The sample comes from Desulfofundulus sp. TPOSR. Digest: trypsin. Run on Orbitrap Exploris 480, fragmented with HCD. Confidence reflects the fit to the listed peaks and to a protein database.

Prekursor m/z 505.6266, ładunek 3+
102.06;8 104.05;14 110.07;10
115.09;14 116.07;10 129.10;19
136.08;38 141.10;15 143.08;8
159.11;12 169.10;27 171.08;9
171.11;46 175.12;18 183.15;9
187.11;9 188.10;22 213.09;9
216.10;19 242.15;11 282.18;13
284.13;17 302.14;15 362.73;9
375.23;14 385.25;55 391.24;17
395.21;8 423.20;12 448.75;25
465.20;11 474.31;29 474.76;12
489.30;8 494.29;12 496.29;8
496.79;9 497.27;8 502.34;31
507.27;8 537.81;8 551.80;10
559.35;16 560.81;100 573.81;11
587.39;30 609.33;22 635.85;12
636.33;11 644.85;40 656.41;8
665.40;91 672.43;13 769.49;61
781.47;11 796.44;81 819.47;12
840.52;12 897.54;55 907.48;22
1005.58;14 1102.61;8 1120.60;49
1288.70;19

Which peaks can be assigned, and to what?
y1 +R (175.12), y4 +LTI (502.34), y5 +G (559.35), y6 +P (656.41), y7 +I (769.49), y7(2+) (385.25), y8 +A (840.52), y9 +G (897.54), y12 +EDF (1288.70), y12(2+) (644.85), y12-H2O(2+) (635.85), y12-NH3(2+) (636.33), int GAI (242.15), Imm-E (102.06)

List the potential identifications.
LIEDFGAIPGLTIR 0.99

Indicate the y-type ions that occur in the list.
y1, y4, y5, y6, y7, y8, y9 and y12.

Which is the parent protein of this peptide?
TatD DNase family protein (SAMN02745219_02732, A0A1M6JY04, Desulfofundulus thermosubterraneus), residues 173 to 186.